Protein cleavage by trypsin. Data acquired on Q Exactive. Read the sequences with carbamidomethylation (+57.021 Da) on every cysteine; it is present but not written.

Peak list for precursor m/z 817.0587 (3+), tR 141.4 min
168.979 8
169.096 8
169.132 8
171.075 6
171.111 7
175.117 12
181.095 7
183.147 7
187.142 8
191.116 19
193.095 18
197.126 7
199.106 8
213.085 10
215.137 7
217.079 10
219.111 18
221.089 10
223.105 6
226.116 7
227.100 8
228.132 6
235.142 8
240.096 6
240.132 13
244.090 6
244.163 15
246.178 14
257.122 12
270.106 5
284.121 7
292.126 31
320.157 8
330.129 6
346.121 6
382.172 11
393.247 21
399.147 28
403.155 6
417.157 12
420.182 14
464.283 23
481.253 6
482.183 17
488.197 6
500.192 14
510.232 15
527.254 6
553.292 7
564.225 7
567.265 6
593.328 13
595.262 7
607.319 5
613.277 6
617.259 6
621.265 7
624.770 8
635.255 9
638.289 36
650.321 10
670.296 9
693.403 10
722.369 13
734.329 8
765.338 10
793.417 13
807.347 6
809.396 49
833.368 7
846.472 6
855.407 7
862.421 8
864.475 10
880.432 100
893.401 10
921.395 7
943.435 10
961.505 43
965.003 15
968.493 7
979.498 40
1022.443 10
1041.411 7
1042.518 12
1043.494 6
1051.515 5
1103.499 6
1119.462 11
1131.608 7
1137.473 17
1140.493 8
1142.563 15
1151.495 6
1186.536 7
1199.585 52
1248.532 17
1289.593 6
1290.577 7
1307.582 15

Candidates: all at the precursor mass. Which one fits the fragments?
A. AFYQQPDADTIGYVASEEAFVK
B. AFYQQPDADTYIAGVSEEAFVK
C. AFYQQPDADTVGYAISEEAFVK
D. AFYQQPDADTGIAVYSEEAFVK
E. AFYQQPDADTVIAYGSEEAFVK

A
Looking at matched b and y ions, we get 18 for A, 13 for B, 14 for C, 15 for D and 14 for E.

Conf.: 99%
Annotated peaks: y2 at 246.178; y3 at 393.247; y3++ at 197.126; y4 at 464.283; y5 at 593.328; y6 at 722.369; y7 at 809.396; y8 at 880.432; y9 at 979.498; y10 at 1142.563; y11 at 1199.585; b2 at 219.111; b3 at 382.172; b4 at 510.232; b5 at 638.289; b8 at 921.395; b10 at 1137.473; b12 at 1307.582; y8-H2O at 862.421; y9-H2O++ at 481.253; b5-NH3 at 621.265; b10-H2O at 1119.462; a2 at 191.116; a8 at 893.401; internal IG at 171.111; internal TI-CO at 187.142; internal GY-CO at 193.095; internal PD at 213.085; internal TI at 215.137; internal DT at 217.079; internal GY at 221.089; internal QP at 226.116; internal QQ at 257.122; internal PDA at 284.121; internal YQ at 292.126; internal GYV at 320.157; internal EEA at 330.129; internal SEE at 346.121; internal PDAD at 399.147; internal ASEE at 417.157; internal YQQ at 420.182; internal PDADT at 500.192; internal PDADTI at 613.277